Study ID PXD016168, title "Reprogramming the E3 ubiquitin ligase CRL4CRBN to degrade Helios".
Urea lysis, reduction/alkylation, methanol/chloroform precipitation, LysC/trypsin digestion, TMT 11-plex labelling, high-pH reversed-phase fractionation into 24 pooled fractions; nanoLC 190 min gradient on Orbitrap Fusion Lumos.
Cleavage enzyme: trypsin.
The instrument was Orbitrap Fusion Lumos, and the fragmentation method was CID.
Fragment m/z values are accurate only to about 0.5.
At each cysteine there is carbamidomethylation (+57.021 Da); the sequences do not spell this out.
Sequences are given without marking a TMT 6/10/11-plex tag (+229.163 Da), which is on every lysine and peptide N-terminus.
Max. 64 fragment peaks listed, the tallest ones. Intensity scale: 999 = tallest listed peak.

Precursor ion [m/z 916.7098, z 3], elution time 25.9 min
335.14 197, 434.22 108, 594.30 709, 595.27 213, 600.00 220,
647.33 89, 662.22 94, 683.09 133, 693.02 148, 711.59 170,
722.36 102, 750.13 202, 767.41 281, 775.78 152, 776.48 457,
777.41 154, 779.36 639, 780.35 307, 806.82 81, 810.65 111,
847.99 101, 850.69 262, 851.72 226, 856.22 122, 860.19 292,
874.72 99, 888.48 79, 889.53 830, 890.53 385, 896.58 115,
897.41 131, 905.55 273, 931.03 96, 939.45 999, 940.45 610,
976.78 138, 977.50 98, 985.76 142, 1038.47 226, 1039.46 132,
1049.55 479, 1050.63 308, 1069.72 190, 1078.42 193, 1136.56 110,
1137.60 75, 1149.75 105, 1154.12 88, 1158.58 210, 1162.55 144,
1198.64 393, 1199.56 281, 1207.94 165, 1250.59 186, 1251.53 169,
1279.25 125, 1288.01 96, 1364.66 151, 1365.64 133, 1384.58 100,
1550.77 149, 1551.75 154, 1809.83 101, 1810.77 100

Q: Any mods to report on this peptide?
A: No reportable modification.

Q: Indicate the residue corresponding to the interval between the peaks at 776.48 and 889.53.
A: The difference is 113.05, which corresponds to leucine or isoleucine (L/I), residue mass 113.08.

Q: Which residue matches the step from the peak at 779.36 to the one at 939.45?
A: The gap amounts to 160.09; the matching residue is cysteine (C) with carbamidomethylation at residue mass 160.03.

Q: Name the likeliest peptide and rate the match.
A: ENSSEICSNNGECVCGQCVCR - very strong

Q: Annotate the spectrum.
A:
335.14 y2
434.22 y3
594.30 y4
595.27 y4 iso1
600.00 y9(2+)
647.33 b4
683.09 b10(2+)
693.02 y11(2+)
711.59 b11(2+)
722.36 y5
750.13 y12(2+)
775.78 b12(2+)
776.48 b5
777.41 b5 iso1
779.36 y6
780.35 y6 iso1
806.82 y13(2+)
850.69 y14(2+)
856.22 b13(2+)
889.53 b6
890.53 b6 iso1
896.58 b14-18(2+)
905.55 b14(2+)
939.45 y7
940.45 y7 iso1
985.76 b15(2+)
1038.47 y8
1039.46 y8 iso1
1049.55 b7
1050.63 b7 iso1
1078.42 b17(2+)
1136.56 b8
1137.60 b8 iso1
1198.64 y9 or b19-18(2+)
1207.94 b19(2+)
1250.59 b9
1251.53 b9 iso1
1364.66 b10
1365.64 b10 iso1
1384.58 y11
1550.77 b12
1551.75 b12 iso1
1809.83 b14
1810.77 b14 iso1

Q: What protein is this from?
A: Integrin beta-1 (ITGB1, P05556), residues 519 to 539.

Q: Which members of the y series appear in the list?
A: y2, y3, y4, y5, y6, y7, y8, y9, y11, y12, y13 and y14.

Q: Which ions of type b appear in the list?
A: b4, b5, b6, b7, b8, b9, b10, b11, b12, b13, b14, b15, b17 and b19.

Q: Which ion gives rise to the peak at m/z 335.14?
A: m/z: 335.14 | Ion: y2 | Description: the last 2 residues (CR), charge 1+